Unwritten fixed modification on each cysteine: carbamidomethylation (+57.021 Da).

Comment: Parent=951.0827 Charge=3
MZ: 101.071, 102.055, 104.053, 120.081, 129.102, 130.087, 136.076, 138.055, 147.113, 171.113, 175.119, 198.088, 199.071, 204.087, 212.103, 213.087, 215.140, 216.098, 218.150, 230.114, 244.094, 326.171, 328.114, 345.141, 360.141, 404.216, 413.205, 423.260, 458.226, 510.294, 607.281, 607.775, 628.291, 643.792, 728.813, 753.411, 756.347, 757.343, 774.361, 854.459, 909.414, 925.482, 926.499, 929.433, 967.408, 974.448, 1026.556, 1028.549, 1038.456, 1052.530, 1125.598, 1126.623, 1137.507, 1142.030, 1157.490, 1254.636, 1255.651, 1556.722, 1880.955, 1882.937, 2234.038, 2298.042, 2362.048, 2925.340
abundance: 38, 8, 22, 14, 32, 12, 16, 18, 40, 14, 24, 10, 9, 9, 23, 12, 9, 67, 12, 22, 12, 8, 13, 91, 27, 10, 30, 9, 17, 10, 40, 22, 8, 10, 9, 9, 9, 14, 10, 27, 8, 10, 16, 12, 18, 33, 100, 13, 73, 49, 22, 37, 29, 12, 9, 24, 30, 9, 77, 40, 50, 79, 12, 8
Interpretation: TNEIQNVAMHDGEM[Oxidation]QVAEEQM[Oxidation]WTK
Est. probability: 0.60
Lower-ranked matches: TNEIQNVAM[Oxidation]HDGEMQVAEEQM[Oxidation]WTK (0.30)
The site of the modification is ambiguous.
Observed mass: 2850.226 Da
Ions assigned, assuming the first: 147.113 is y1 | 967.408 is y7 | 1038.456 is y8 | 216.098 is b2 | 345.141 is b3 | 458.226 is b4 | 129.102 is y1-H2O | 130.087 is y1-NH3 | 198.088 is b2-H2O | 199.071 is b2-NH3 | 328.114 is b3-NH3 | 101.071 is imm. Q | 102.055 is imm. E | 104.053 is imm. M

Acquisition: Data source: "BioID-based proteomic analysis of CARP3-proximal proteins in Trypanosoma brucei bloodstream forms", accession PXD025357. The sample was prepared from Trypanosoma brucei. Sample details: material: cells; time: bloodstream form. Peptides were generated by digestion with trypsin. The peptides were measured on Q Exactive. Fragment peaks have been charge-reduced to 1+ wherever their charge could be determined.